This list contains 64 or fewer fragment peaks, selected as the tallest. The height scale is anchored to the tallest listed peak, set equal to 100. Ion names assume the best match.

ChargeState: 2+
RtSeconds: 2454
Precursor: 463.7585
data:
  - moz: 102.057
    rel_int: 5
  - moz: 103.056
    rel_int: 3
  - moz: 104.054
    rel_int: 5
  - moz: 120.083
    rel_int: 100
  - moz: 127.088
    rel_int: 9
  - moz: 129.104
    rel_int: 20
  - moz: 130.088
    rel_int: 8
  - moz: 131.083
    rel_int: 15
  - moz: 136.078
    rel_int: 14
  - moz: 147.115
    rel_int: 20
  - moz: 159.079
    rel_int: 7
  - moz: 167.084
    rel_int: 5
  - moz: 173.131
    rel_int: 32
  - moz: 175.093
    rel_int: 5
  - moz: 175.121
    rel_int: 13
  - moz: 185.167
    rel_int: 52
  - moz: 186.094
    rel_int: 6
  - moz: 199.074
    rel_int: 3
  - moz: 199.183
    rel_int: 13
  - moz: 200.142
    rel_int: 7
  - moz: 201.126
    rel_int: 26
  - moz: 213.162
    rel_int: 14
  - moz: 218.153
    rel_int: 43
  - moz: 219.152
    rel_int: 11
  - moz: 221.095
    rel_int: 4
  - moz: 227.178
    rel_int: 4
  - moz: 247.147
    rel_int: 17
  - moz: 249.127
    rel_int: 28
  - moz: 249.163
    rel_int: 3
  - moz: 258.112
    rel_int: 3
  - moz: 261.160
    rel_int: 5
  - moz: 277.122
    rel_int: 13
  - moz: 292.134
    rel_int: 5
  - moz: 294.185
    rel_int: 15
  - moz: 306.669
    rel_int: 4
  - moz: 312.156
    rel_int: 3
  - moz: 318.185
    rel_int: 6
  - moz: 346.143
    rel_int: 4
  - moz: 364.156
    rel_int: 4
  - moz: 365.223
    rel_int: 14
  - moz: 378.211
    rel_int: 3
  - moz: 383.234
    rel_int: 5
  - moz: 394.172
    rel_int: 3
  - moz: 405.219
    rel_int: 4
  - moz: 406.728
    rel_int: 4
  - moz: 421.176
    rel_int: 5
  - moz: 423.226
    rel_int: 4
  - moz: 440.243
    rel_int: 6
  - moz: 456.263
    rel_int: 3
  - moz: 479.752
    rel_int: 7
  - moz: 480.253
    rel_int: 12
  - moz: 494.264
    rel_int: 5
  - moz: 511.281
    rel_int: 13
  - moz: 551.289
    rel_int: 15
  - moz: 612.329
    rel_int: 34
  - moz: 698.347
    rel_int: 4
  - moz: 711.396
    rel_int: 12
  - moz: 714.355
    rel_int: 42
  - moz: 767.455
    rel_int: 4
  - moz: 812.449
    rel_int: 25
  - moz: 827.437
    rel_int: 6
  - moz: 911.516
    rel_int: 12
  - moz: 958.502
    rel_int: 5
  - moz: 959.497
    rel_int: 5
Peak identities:
102.057 Imm-E
120.083 Imm-F
129.104 y1-18
130.088 y1-17
136.078 Imm-Y
147.115 y1
185.167 a2
213.162 b2
258.112 internal-GAE
292.134 internal-YGA
294.185 y2
405.219 y3-18
421.176 internal-YGAE
423.226 y3
494.264 y4
551.289 y5
714.355 y6
827.437 y7
Suggested sequence: VLYGAEFK [99%]
Formula: C45H67N9O12; Calculated mass: 925.4909 Da; Mass error: +12.4 ppm; Explained intensity: 42%; Bond coverage: 7 of 7; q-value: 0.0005; From protein: CamS family sex pheromone protein (RAK27_08380, A0AAW9K4Q2); Protein positions: 187-194; Protein's organism: Carnobacterium maltaromaticum; Precursor neutral mass: 925.502 Da

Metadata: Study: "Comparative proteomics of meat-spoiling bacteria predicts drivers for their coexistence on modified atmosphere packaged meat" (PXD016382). Conditions of this sample: material: bacterial cells; medium: meat simulation medium; time: exponential growth phase. Peptides were produced with trypsin as the protease. MS/MS on Q Exactive HF-X, fragmentation by HCD.